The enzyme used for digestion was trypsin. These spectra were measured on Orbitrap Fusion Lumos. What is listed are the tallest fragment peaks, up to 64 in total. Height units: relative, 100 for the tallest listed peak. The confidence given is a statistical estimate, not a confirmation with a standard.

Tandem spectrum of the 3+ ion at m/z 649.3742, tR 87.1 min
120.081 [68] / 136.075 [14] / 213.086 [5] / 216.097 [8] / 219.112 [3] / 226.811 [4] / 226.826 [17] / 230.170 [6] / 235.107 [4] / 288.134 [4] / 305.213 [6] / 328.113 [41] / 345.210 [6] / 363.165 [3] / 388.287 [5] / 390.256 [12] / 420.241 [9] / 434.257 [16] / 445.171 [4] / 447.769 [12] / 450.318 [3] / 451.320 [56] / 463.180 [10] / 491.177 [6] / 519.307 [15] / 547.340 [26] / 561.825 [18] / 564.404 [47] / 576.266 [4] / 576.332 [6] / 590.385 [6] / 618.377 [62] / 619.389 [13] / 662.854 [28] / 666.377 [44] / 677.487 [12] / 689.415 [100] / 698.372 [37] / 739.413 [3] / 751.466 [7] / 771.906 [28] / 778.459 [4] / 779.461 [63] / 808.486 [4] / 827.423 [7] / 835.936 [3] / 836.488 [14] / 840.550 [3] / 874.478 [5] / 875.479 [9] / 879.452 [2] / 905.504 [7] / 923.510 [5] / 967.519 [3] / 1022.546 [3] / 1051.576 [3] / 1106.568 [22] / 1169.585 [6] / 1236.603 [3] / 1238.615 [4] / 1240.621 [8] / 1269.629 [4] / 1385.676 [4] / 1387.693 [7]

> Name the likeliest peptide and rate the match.
1. [TMTpro]-DVFLPDDYLIK[TMTpro]: 99%

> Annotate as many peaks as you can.
120.081: Imm-F
779.461: b4
451.320: y1
564.404: y2
666.377: b3
328.113: internal-PDD
1106.568: b7
519.307: b2
136.075: Imm-Y
677.487: y3
420.241: b1
751.466: a4
305.213: whole tag
491.177: internal-PDDY
1269.629: b8
840.550: y4
Probable co-eluting peptide: [TMTpro]-ELAAFSQFASDLDDATRK[TMTpro], charge 4, m/z 649.10; its peaks: b2 547.340, b3 618.377, b4 689.415, b6 923.510, b7 1051.576